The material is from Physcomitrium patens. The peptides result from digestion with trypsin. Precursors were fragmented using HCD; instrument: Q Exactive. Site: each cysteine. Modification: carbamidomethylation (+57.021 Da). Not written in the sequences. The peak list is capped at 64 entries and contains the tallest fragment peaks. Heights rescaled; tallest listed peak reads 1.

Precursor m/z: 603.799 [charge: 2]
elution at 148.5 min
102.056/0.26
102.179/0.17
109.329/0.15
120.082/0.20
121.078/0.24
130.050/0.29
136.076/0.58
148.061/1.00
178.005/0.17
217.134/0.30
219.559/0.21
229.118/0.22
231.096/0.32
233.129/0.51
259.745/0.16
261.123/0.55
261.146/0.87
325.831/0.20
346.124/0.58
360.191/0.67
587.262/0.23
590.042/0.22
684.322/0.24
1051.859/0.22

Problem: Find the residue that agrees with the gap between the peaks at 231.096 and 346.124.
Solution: A residue mass of 115.027, that of aspartate (D), matches the observed gap of 115.028.

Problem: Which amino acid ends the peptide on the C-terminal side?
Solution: E (glutamate).

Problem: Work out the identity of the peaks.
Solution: 102.056 = immonium E | 130.050 = y1-H2O | 136.076 = immonium Y | 148.061 = y1 | 229.118 = internal DL | 231.096 = b2 | 233.129 = internal PY-CO | 261.123 = internal PY | 261.146 = y2 | 346.124 = b3 | 360.191 = internal PYV | 587.262 = b5 | 684.322 = b6

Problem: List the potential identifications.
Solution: TEDLQPYVLE
Conf.: 0.99
Competing matches: none

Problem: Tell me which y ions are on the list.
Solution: y1 and y2.

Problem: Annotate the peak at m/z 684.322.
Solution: For m/z 684.322, the assignment is b6: the first 6 residues (TEDLQP), charge 1+.

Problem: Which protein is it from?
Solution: Aspartate aminotransferase (LOC112289009, A0A2K1L8V8), residues 101 to 110; it is shared, with other genes numbering 1.